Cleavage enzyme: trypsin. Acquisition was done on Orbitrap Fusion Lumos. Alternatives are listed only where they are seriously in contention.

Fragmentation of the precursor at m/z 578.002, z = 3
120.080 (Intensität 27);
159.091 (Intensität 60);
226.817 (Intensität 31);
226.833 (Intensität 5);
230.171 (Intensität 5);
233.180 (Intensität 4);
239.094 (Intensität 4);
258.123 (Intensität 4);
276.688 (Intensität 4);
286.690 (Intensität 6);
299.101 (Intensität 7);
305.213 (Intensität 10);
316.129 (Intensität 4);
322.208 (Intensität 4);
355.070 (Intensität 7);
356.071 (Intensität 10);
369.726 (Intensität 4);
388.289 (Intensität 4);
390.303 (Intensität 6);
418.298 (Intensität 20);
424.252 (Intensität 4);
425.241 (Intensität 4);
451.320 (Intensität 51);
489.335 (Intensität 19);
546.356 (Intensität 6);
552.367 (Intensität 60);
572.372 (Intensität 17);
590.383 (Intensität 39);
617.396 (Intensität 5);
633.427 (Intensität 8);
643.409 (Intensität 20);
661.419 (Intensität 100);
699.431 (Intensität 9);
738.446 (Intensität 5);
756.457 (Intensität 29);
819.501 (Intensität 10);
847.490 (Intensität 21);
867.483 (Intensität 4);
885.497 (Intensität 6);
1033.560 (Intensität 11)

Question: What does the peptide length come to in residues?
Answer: A total of 10 residues.

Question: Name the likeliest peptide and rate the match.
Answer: (+304.21)-LATAWEGFTK(+304.21) - very high

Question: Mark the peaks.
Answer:
* 451.320 = y1
* 552.367 = y2
* 276.688 = y2^2+
* 699.431 = y3
* 756.457 = y4
* 885.497 = y5
* 418.298 = b1
* 489.335 = b2
* 590.383 = b3
* 661.419 = b4
* 1033.560 = b7
* 738.446 = y4-18
* 369.726 = y4-18^2+
* 867.483 = y5-18
* 572.372 = b3-18
* 643.409 = b4-18
* 390.303 = a1
* 633.427 = a4
* 258.123 = AW internal
* 316.129 = WE internal
* 120.080 = Imm-F
* 159.091 = Imm-W
* 305.213 = cleaved tag